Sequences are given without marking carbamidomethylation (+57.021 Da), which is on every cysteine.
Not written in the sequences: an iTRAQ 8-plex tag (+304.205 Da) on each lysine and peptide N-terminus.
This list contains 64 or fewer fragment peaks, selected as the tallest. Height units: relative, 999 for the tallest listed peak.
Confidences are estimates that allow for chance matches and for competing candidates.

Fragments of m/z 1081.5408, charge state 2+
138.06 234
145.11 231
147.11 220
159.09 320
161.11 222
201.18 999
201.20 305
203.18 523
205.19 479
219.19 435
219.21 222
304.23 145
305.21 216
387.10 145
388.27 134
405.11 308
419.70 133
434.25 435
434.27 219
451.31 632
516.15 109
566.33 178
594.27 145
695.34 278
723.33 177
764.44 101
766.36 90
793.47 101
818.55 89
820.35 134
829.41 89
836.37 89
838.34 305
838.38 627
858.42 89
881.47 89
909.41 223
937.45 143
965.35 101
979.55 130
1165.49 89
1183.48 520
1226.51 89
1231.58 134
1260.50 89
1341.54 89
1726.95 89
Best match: ECEDVMDWINDK (prob. 0.99)
Chemical formula: C78[13C]14H144N22[15N]2O31S2; Precursor mass error: +18.0 ppm; Explained intensity: 35%; Cleavages seen: 7 of 11; Residues the ladder does not order: C2-E3, V5-D7, I9-N10
Fragment annotation: imm W 159.09, tag ion 305.21, int CED 405.11, b1 434.25, y1 451.31, y2 566.33, a3 695.34, b3 723.33, y4 793.47, b4-18 820.35, b4 838.34, y5 979.55, b7-18 1165.49, b7 1183.48

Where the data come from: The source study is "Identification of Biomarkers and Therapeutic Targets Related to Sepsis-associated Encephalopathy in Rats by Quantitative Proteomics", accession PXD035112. The specimen is from Rattus norvegicus. Recorded for this sample: strain: Sprague-Dawley; material: whole brain tissue; time: 24 h after surgery; mixed groups: cecal ligation and puncture sepsis and sham surgery. Protease used: trypsin. The instrument used was TripleTOF 5600.